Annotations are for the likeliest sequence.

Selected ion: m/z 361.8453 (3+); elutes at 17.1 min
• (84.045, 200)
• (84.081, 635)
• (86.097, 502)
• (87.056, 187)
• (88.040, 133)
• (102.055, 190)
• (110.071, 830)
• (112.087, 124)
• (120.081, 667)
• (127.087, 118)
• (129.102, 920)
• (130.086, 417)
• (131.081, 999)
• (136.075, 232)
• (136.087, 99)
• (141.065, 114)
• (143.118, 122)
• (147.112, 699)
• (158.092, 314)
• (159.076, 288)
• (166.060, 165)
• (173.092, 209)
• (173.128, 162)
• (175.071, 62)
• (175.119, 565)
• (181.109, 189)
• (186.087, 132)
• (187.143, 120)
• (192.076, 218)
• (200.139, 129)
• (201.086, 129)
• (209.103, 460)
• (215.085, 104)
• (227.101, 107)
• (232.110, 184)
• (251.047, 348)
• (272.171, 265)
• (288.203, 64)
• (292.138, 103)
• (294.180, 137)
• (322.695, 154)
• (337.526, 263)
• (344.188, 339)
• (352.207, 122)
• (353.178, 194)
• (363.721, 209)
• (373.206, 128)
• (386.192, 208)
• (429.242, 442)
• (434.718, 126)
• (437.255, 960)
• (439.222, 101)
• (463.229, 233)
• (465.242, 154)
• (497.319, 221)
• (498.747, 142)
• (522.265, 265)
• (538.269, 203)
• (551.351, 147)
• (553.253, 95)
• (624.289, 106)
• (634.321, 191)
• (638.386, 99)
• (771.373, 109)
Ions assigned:
y1: 147.112
y3: 373.206
y5: 634.321
y6: 771.373
y6++: 386.192
y7++: 434.718
y8++: 463.229
y9++: 498.747
b2: 159.076
y1-H2O: 129.102
y1-NH3: 130.086
b2-H2O: 141.065
a2: 131.081
GPH internal: 292.138
immonium E-H2O: 84.045
immonium K-NH3: 84.081
immonium N: 87.056
immonium E: 102.055
immonium H: 110.071
immonium F: 120.081
First choice: SAGPHFNPEK (99%)
Mods: none; Calculated mass: 1082.5145 Da; Mass error: -0.4 ppm; Matched intensity: 44%; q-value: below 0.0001; Source protein: Superoxide dismutase [Cu-Zn] (100113681, A0A7M7IU96); Location: 83-92; Species: Nasonia vitripennis; Measured neutral mass: 1082.514 Da; Stretches of unproven order: F6-N7, P8-E9

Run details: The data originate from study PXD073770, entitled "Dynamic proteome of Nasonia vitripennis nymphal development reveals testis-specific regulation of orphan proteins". The analysed material came from Nasonia vitripennis. The proteins were cleaved with trypsin. Analysis was carried out on Q Exactive HF.